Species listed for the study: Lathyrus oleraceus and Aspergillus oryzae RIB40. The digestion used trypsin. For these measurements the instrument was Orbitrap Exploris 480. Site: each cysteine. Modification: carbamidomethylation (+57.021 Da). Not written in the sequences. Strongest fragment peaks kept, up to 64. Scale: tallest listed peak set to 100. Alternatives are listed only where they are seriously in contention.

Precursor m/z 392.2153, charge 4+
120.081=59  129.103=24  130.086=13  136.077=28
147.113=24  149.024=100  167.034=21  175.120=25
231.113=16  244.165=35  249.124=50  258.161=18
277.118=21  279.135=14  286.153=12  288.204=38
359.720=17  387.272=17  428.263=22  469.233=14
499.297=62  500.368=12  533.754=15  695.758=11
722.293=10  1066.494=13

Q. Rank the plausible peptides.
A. VNHSDREVELVLR, 0.99

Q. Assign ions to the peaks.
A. y1 175.120 | b5²⁺ 277.118 | y2 288.204 | y3 387.272 | b8²⁺ 469.233 | b9²⁺ 533.754 | b9 1066.494

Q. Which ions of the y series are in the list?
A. y1, y2 and y3.

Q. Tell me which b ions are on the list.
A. b5, b8 and b9.